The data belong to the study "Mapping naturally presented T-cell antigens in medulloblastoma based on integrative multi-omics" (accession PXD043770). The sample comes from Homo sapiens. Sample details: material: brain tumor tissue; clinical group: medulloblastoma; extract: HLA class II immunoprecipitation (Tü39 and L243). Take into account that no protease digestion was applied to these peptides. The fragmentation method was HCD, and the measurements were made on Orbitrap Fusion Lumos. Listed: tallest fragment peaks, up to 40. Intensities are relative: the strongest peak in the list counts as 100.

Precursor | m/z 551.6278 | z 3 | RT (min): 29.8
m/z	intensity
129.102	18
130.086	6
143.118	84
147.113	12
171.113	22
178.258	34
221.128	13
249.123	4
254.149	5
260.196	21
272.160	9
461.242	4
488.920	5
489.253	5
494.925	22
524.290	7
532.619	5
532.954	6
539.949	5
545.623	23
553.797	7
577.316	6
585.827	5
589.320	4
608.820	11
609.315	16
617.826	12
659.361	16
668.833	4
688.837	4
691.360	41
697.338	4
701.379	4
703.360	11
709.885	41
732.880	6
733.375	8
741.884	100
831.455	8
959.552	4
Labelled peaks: y1 147.113 | y2 260.196 | y5 589.320 | y6 703.360 | y7 831.455 | y8 959.552 | y9^2 553.797 | y10^2 617.826 | y11^2 691.360 | y11^3 461.242 | y12^2 741.884 | y12^3 494.925 | y13^3 532.619 | b2 171.113 | b3 272.160 | b12^2 697.338 | y1-18 129.102 | y1-17 130.086 | y10-64^2 585.827 | y10-18^2 608.820 | y10-17^2 609.315 | y11-64^2 659.361 | y12-64^2 709.885 | y12-18^2 732.880 | y12-17^2 733.375 | b3-18 254.149 | a2 143.118 | precursor-18^3 545.623 | internal TF-28 221.128 | internal TF 249.123 | y13^3 isotope 532.954
Potential peptides:
#1 GLTFQM[Oxidation]KKNAEELK: high
Modified residues: oxidation on M6
Mass error: +0.7 ppm
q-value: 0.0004
From protein: Apolipoprotein A-IV (APOA4, P06727)
Position in protein: 240-253
Taxon: Homo sapiens
Neutral mass: 1651.862 Da
Residues the ladder does not order: A10-E12